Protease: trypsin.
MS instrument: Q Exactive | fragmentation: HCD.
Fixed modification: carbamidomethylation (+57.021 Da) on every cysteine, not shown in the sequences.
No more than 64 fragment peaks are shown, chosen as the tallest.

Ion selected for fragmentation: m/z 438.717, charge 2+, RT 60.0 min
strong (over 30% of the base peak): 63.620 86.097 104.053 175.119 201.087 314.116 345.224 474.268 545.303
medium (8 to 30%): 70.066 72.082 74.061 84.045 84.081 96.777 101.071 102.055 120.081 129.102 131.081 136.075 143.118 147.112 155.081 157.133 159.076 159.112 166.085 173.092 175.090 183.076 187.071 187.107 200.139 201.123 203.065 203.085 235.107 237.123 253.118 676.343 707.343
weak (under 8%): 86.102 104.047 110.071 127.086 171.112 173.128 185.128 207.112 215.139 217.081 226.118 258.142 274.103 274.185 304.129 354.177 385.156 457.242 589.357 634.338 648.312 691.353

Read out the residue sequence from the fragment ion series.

Precursor record: m/z 438.717 | charge 2+ | neutral mass 875.419 Da.

y ladder (C-terminus first), start = water + proton (19.018):
y1 175.119: +156.101 = R
y2 274.185: +99.066 = V
y3 345.224: +71.039 = A
y4 474.268: +129.044 = E
y5 545.303: +71.035 = A
y6 676.343: +131.040 = M
Step from the final y ion to the whole peptide (MH+): 200.08 = a gap that may be A + E (this step gives no order)

Putting the steps together: (200.08 Da)MAEAVR. This is not a full sequence.

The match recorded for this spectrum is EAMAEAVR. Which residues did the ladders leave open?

200.08 = EA (calculated 200.080)
Its calculated mass is 875.417 Da, and the precursor gives 875.419.

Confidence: near certain, 99%
Peak labels: 72.08 (imm V); 84.05 (imm E-H2O); 102.06 (a1); 104.05 (imm M); 143.12 (internal-AV-CO); 171.11 (internal-AV); 173.09 (a2); 175.09 (internal-AM-CO); 175.12 (y1); 183.08 (b2-H2O); 201.09 (b2); 203.09 (internal-AM); 274.19 (y2); 304.13 (a3); 314.12 (b3-H2O); 345.22 (y3); 385.16 (b4-H2O); 457.24 (y4-NH3); 474.27 (y4); 545.30 (y5); 676.34 (y6)